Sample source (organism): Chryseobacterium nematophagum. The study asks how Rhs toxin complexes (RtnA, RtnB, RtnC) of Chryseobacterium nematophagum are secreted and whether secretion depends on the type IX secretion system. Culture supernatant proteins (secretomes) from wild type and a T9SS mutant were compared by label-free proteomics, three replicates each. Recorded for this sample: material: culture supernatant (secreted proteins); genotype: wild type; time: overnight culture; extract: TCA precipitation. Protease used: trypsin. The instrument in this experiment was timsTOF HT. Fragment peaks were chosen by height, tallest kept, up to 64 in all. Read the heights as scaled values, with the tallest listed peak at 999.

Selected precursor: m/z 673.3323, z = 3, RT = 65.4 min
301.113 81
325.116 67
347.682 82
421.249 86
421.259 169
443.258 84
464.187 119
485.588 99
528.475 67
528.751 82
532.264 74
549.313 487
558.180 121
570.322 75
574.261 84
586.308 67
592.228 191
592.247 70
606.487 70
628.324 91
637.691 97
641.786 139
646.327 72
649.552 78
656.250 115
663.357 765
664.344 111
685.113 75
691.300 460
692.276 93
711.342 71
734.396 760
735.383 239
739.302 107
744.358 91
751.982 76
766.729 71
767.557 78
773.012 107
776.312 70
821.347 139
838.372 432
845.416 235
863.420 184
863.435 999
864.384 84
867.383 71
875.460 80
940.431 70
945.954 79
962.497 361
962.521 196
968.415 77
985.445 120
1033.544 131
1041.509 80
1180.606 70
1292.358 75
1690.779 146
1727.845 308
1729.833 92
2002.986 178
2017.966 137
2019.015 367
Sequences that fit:
#1 NDAYQVFFAVEANGAFVR	confident
Bonds covered: 11 of 17
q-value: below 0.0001
Order taken from the database: N1-A3, Y4-Q5, G14-A15, F16-R18
Ion assignments: 301.11 [b3]; 421.26 [y3]; 549.31 [y5]; 592.23 [b5]; 646.33 [y6-NH3]; 663.36 [y6]; 664.34 [y12(2+)]; 691.30 [b6]; 734.40 [y7]; 821.35 [b7-NH3]; 838.37 [b7]; 845.42 [y8-H2O]; 863.44 [y8]; 962.50 [y9]; 968.42 [b8-NH3]; 985.45 [b8]; 1033.54 [y10]; 1180.61 [y11]; 2017.97 [parent]